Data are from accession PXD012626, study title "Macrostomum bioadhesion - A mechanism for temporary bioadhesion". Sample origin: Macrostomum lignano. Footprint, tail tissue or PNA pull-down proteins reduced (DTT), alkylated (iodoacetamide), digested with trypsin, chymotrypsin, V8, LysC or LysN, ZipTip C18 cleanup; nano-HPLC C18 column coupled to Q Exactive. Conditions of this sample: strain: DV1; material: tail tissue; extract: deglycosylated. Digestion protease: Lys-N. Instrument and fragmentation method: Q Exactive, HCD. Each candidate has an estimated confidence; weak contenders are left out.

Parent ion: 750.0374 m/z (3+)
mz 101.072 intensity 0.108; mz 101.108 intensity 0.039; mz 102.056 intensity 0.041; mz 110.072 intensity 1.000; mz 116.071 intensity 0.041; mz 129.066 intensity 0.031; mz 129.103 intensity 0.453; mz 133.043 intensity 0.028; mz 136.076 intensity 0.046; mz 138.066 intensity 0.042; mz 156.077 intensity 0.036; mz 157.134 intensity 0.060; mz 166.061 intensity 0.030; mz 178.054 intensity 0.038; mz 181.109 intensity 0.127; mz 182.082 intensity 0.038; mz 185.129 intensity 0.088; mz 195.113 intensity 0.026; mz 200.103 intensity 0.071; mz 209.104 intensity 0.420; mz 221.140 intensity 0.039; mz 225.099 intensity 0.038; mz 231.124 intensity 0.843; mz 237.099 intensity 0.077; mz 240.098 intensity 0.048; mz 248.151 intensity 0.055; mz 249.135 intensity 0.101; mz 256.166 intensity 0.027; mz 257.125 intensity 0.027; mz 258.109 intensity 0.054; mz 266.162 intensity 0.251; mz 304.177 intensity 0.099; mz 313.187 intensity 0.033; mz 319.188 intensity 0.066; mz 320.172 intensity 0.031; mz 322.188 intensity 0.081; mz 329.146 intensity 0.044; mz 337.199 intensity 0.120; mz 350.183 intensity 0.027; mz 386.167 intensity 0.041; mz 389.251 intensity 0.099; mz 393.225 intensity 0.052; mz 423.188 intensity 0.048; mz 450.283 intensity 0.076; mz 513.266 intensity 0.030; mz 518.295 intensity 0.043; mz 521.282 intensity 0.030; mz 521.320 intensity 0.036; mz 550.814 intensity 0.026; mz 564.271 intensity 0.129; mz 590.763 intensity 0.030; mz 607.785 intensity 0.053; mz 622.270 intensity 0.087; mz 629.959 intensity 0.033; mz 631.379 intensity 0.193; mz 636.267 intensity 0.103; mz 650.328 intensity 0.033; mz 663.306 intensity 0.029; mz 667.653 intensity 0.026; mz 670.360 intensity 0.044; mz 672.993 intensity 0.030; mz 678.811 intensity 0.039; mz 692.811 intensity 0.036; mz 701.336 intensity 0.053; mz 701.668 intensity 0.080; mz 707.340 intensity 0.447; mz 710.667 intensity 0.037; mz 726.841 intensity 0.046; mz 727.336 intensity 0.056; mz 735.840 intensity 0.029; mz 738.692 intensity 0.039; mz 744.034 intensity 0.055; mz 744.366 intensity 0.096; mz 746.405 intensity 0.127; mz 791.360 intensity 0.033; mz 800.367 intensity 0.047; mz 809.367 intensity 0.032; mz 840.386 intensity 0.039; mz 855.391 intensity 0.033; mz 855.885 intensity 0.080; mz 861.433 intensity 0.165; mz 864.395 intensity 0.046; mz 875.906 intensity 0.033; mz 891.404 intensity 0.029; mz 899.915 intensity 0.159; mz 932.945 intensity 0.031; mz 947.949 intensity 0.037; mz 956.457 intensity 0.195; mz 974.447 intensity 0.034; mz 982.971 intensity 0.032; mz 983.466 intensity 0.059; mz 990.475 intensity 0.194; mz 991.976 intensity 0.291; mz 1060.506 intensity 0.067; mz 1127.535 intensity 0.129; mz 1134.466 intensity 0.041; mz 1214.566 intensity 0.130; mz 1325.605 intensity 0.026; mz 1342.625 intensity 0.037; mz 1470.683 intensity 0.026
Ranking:
  KHALAQEQQSHEDDLERLT - 99%
Mods: none
Calculated monoisotopic mass: 2247.0880 Da
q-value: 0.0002
Observed mass: 2247.090 Da
Peak assignments: 389.25 y3; 518.30 y4; 631.38 y5; 746.41 y6; 861.43 y7; 990.48 y8; 1127.54 y9; 564.27 y9(2+); 1214.57 y10; 607.79 y10(2+); 1342.63 y11; 1470.68 y12; 735.84 y12(2+); 800.37 y13(2+); 864.40 y14(2+); 899.92 y15(2+); 956.46 y16(2+); 991.98 y17(2+); 1060.51 y18(2+); 707.34 y18(3+); 266.16 b2; 337.20 b3; 450.28 b4; 521.32 b5; 809.37 b14(2+); 102.06 y1-H2O; 1325.61 y11-NH3; 663.31 y11-NH3(2+); 726.84 y12-H2O(2+); 727.34 y12-NH3(2+); 791.36 y13-H2O(2+); 855.39 y14-H2O(2+); 855.89 y14-NH3(2+); 891.40 y15-NH3(2+); 947.95 y16-NH3(2+); 982.97 y17-H2O(2+); 983.47 y17-NH3(2+); 248.15 b2-H2O; 249.14 b2-NH3; 319.19 b3-H2O; 320.17 b3-NH3; 101.11 a1; 744.03 p-H2O(3+); 744.37 p-NH3(3+); 157.13 internal-AL-CO; 181.11 internal-HA-CO; 185.13 internal-AL; 200.10 internal-AQ; 209.10 internal-HA; 225.10 internal-SH; 240.10 internal-QE-H2O; 256.17 internal-ALA; 257.13 internal-QQ; 258.11 internal-QE; 313.19 internal-LAQ; 322.19 internal-HAL; 329.15 internal-AQE; 386.17 internal-QEQ; 393.23 internal-HALA; 101.07 Q immonium; 110.07 H immonium